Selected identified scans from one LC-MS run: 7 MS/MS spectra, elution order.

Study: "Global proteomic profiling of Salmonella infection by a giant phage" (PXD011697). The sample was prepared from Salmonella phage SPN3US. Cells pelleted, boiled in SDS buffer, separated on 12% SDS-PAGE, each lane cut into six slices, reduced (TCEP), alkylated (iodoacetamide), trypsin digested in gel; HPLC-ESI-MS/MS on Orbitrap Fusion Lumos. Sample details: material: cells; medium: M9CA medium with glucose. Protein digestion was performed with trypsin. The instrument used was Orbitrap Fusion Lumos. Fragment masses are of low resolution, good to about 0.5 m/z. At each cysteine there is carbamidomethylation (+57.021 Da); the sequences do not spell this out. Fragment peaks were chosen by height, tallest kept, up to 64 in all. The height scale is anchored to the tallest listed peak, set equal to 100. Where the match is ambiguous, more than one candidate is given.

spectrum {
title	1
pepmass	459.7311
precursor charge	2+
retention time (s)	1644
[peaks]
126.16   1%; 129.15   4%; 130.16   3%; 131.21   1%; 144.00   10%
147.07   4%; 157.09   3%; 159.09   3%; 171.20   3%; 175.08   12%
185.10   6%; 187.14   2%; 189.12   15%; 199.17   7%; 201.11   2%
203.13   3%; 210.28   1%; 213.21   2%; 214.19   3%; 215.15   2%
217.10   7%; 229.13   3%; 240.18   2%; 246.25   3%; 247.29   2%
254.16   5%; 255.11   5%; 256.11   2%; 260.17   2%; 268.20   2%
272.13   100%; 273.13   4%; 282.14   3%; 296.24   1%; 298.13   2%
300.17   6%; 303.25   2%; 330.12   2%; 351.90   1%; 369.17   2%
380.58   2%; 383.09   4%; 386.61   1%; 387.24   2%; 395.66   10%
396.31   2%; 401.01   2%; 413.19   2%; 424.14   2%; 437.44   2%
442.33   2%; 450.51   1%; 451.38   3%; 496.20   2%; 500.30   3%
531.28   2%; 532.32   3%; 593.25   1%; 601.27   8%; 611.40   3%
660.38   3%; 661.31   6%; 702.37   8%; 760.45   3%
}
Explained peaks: y1 +R 175.08 | y2 +P 272.13 | y3 +D 387.24 | y4 +L 500.30 | y5 +T 601.27 | y6 +T 702.37 | b2 +DT 217.10 | b5 +TTL 532.32 | y1-H2O 157.09 | y2-H2O 254.16 | y3-H2O 369.17 | b3-H2O 300.17 | a2 189.12
Likeliest peptide: DTTTLDPR
Confidence: 0.99
Monoisotopic mass: 917.4454 Da; Protein: Uncharacterized protein (SPN3US_0043, G5DED6); Protein positions: 5-12; Precursor neutral mass: 917.448 Da

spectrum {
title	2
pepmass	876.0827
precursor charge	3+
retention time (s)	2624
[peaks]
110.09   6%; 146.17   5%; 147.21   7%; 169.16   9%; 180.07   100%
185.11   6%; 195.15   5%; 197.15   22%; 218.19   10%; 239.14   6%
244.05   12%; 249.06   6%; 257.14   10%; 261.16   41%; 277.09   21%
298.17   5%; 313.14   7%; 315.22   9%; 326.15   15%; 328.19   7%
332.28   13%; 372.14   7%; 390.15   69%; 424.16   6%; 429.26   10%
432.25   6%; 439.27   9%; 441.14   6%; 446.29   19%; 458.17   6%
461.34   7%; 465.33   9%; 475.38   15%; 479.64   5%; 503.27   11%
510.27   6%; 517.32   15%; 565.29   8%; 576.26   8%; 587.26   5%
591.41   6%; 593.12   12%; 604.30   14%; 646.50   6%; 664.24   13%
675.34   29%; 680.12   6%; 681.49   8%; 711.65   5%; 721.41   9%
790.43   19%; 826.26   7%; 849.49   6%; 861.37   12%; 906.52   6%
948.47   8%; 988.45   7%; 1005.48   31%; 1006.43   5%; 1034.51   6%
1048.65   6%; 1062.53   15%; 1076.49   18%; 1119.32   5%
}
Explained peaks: y1 +K 147.21 | y2 +A 218.19 | y3 +N 332.28 | y4 +N 446.29 | y5 +A 517.32 | y6 +S 604.30 | y7 +A 675.34 | y8 +D 790.43 | y9 +A 861.37 | y10 +S 948.47 | y11 +G 1005.48 | y12 +A 1076.49 | y21(2+) 1062.53 | y22(2+) +I 1119.32 | b2 +LM(+15.99) 261.16 | b3 +E 390.15 | b4 +I 503.27 | y3-NH3 315.22 | y4-NH3 429.26 | y6-NH3 587.26 | y11-NH3 988.45 | b3-H2O 372.14 | imm(H) 110.09 | y11+i 1006.43
Likeliest peptide: LM(+15.99)EIAQQQHAQQQAGSADASANNAK
Confidence: 0.99
Monoisotopic mass: 2625.2201 Da; Precursor neutral mass: 2625.226 Da

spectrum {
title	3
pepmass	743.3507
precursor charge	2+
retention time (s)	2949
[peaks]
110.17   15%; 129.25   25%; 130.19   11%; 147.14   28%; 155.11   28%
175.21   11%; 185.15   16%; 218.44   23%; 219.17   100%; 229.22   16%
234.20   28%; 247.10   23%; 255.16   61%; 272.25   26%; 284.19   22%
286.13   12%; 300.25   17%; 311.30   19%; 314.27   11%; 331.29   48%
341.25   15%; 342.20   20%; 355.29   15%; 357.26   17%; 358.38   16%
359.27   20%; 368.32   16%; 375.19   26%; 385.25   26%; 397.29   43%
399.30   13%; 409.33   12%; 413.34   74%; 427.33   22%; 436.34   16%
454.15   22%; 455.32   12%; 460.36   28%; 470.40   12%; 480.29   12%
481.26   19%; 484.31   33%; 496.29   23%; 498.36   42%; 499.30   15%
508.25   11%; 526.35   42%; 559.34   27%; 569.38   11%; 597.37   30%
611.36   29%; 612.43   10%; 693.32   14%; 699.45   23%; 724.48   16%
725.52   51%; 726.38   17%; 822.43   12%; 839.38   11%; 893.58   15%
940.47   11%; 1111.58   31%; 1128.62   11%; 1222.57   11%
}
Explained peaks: y1 +K 147.14 | y2 +S 234.20 | y3 +Y 397.29 | y4 +V 496.29 | y5 +D 611.36 | y6 +L 724.48 | y7 +D 839.38 | y8 +T 940.47 | y10 +GN 1111.58 | b2 +M(+15.99)V 247.10 | b3 +Q 375.19 | y7-NH3 822.43 | y11-NH3 1222.57 | b2-H2O 229.22 | b3-H2O 357.26 | a2 219.17 | y5+i 612.43
Likeliest peptide: M(+15.99)VQGNTDLDVYSK
Confidence: 0.99
Monoisotopic mass: 1484.6817 Da; Protein: Putative virion structural protein 1 (SPN3US_0045, G5DED8); Protein positions: 105-117; Precursor neutral mass: 1484.687 Da

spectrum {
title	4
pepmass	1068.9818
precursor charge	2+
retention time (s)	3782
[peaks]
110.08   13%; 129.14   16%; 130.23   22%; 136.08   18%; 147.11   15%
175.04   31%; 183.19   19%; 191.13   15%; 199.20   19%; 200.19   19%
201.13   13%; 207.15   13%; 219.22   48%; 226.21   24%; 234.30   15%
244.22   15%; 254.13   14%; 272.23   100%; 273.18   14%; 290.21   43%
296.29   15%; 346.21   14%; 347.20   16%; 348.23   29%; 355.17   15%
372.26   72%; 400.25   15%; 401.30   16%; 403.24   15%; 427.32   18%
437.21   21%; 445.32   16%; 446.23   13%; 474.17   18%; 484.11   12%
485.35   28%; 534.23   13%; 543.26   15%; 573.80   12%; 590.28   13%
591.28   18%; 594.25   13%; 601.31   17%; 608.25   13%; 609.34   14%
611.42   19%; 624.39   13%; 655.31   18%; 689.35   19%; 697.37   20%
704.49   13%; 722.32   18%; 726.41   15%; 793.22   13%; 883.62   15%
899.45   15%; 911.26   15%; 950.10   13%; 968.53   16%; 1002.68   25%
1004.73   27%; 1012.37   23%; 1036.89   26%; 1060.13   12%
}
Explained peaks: y1 +K 147.11 | y3 +PQ 372.26 | y4 +L 485.35 | y8 968.53 | b2 +SM 219.22 | b3 +A 290.21 | b6 +YSD 655.31 | y1-H2O 129.14 | b3-H2O 272.23 | a2 191.13 | a7 726.41 | precursor-H2O(2+) 1060.13 | imm(H) 110.08 | imm(Y) 136.08
Likeliest peptide: SMAYSDVTWQDCAHLPQK
Confidence: 0.90
Monoisotopic mass: 2135.9405 Da; Protein: Uncharacterized protein (SPN3US_0175, G5DER8); Protein positions: 36-53; Precursor neutral mass: 2135.949 Da

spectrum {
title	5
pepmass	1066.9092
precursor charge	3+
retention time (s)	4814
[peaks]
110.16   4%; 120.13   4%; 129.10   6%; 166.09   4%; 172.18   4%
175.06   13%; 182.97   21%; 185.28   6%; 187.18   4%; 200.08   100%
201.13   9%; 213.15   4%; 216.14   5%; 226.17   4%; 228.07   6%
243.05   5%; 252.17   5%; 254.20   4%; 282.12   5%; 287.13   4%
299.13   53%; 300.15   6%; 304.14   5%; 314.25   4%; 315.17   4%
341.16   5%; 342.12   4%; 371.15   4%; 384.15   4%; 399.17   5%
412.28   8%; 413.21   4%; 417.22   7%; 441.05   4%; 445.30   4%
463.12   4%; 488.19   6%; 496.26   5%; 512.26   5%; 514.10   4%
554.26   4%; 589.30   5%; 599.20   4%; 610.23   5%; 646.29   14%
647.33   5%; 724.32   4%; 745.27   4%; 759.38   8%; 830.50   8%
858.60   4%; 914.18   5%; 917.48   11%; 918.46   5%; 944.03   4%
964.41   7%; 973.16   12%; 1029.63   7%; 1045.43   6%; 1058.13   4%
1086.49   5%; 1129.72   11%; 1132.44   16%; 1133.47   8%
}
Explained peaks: y1 +R 175.06 | y2 +E 304.14 | y3 +I 417.22 | y4 +A 488.19 | y5 +T 589.30 | y6 +G 646.29 | y7 +L 759.38 | y8 +A 830.50 | y9 +S 917.48 | y16(2+) 858.60 | y18(2+) +TQ 973.16 | y19(2+) +L 1029.63 | y21(2+) +SL 1129.72 | b2 +AQ 200.08 | b3 +V 299.13 | b4 +I 412.28 | y2-NH3 287.13 | y3-H2O 399.17 | b2-NH3 182.97 | b3-NH3 282.12 | b6-NH3 610.23 | y11 or b21-H2O(2+) 1132.44 | y6+i 647.33 | y9+i 918.46
Likeliest peptide: AQVINTNSLSLLTQNNLNKSQSALGTAIER
Confidence: 0.99
Monoisotopic mass: 3197.7004 Da; Precursor neutral mass: 3197.706 Da

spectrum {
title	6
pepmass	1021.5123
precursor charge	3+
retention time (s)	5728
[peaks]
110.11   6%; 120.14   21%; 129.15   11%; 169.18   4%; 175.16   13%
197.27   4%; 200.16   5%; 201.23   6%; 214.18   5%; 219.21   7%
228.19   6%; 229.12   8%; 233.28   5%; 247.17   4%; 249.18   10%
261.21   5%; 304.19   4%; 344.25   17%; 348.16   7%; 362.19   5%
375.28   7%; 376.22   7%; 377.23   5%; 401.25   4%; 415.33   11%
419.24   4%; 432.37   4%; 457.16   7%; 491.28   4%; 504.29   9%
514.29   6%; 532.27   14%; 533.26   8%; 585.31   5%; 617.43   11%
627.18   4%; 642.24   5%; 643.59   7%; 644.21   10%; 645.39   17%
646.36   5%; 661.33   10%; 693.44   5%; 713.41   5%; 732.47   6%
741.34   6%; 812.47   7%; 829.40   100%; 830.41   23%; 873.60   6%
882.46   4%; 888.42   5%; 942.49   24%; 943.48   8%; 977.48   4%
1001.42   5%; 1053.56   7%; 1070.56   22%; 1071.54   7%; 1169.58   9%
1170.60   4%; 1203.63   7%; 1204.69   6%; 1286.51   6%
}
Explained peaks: y1 +R 175.16 | y2 +E 304.19 | y6 661.33 | y7 +A 732.47 | y8 +P 829.40 | y8(2+) 415.33 | y9 +L 942.49 | y10 +Q 1070.56 | y11 +V 1169.58 | y11(2+) 585.31 | b5 532.27 | b6 +L 645.39 | b12 1286.51 | y8-NH3 812.47 | y10-NH3 1053.56 | b5-H2O 514.29 | a5 504.29 | a6 617.43 | y6-NH3 or b12(2+) 644.21 | imm(F) 120.14 | b6+i 646.36 | y8+i 830.41 | y9+i 943.48 | y10+i 1071.54 | y11+i 1170.60
Likeliest peptide: LPSSFLPDEDQGVFLTM(+15.99)VQLPAGATQER
Confidence: 0.90
Monoisotopic mass: 3061.5067 Da; Precursor neutral mass: 3061.515 Da

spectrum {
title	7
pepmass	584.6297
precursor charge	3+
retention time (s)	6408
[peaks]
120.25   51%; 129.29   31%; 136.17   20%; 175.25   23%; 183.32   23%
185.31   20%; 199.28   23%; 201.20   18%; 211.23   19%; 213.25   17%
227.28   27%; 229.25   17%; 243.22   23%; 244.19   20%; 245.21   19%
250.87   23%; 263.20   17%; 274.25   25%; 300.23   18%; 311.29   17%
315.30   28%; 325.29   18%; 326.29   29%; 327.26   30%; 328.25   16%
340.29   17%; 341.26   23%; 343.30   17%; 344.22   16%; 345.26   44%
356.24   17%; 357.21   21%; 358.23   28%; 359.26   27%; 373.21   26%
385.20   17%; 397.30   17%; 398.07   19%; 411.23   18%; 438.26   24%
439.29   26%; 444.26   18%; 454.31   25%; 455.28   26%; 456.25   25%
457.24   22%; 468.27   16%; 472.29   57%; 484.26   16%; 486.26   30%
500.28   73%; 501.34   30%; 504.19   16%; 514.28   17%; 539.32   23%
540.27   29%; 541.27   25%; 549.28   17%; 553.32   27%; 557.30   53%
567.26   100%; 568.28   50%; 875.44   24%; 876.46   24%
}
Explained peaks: y1 +R 175.25 | y2 +V 274.25 | y4 +PE 500.28 | y4(2+) 250.87 | y7 +DFL 875.44 | y7(2+) 438.26 | b2 +DM(+15.99) 263.20 | b4 +LQ 504.19 | b7(2+) +M(+15.99)LI 439.29 | y3-H2O 385.20 | b3-H2O 358.23 | imm(F) 120.25 | y4+i 501.34
Likeliest peptide: DM(+15.99)LQM(+15.99)LIDFLPEVR
Confidence: 0.90
Monoisotopic mass: 1750.8634 Da; Precursor neutral mass: 1750.867 Da